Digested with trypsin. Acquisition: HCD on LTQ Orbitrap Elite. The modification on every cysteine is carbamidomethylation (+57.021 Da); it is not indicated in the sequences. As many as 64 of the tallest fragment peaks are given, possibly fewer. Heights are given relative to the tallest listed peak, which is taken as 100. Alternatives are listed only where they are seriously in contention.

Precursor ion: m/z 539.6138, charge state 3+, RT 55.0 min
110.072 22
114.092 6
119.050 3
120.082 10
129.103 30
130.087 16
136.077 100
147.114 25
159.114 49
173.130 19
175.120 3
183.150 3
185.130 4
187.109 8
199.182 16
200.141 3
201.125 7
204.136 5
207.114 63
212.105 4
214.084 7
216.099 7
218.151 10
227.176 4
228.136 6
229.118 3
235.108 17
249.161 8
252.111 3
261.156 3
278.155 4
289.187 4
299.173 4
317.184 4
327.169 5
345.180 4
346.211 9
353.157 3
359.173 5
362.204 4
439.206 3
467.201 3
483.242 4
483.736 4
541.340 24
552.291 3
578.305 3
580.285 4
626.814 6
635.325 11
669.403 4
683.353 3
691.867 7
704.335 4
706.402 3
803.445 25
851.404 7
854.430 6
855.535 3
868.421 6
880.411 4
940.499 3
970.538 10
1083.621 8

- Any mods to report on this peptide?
  No modifications to list.

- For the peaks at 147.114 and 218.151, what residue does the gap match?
  Gap of 71.037 observed, consistent with residue mass 71.037 for alanine (A).

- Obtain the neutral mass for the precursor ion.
  The m/z less the proton mass (1.00728), all multiplied by 3, is 1615.820 Da.

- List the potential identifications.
  AYINTNHPNFVGAAK 99%

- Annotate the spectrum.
  imm H = 110.072, imm F = 120.082, y(1)-H2O = 129.103, y(1)-NH3 = 130.087, imm Y = 136.077, y(1) = 147.114, y(2)-H2O = 200.141, y(2)-NH3 = 201.125, a(2) = 207.114, internal-PN = 212.105, internal-NT = 216.099, y(2) = 218.151, internal-IN = 228.136, b(2) = 235.108, internal-NH = 252.111, y(3) = 289.187, internal-VGAA = 299.173, y(4) = 346.211, internal-TNH = 353.157, internal-PNF = 359.173, internal-NTNH = 467.201, y(11)++ = 578.305, y(12)-NH3++ = 626.814, y(12)++ = 635.325, y(13)-NH3++ = 683.353, y(13)++ = 691.867, y(8) = 803.445, y(9) = 940.499

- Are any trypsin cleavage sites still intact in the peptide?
  None were missed.

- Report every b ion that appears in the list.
  b2.

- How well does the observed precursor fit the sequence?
  m/z calculated: 539.6108. Resulting error: +5.5 ppm.

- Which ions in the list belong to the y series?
  y1, y2, y3, y4, y8, y9, y11, y12 and y13.